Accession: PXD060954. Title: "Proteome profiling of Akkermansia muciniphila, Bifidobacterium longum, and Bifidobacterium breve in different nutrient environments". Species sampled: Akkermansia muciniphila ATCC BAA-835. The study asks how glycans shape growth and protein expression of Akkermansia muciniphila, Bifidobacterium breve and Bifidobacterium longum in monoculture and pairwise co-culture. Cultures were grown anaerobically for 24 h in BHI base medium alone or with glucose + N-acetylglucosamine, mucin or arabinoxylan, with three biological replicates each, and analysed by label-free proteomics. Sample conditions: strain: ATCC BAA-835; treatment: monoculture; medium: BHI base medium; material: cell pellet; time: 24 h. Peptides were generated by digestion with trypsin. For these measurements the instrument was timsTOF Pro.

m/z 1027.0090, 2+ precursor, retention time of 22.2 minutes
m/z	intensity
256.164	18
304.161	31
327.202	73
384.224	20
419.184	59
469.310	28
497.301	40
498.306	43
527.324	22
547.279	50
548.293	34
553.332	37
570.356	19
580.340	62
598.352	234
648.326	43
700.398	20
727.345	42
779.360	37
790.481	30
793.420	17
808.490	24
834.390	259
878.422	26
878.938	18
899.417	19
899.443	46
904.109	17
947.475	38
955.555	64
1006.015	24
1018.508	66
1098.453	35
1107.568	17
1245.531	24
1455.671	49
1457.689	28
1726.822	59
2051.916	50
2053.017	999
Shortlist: {"AIAAGITPIFC(+47.98)IGETKDER": "very likely"}
Modifications: trioxidation on C11 | Chemical formula: C88H145N23O31S | Theoretical neutral mass: 2052.0198 Da | Precursor error: -7.9 ppm | Share of listed intensity explained: 84% | Cleavages seen: 13 of 18 | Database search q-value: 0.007 | Species: Akkermansia muciniphila | Neutral mass: 2052.003 Da | Order not fixed by the main ion series: A1-A3, P8-I9, G13-E14, E18-R19
Matched peaks: y2 (304.161), y3 (419.184), y4 (547.279), y5 (648.326), y7 (834.390), y8 (947.475), y9 (1098.453), y10 (1245.531), y12 (1455.671), y15 (1726.822), y16^2 (899.443), b3 (256.164), b4 (327.202), b5 (384.224), b6 (497.301), b7 (598.352), b9 (808.490), b10 (955.555), b7-18 (580.340), b9-18 (790.481), a6 (469.310), a7 (570.356), precursor-17^2 (1018.508), precursor (2053.017)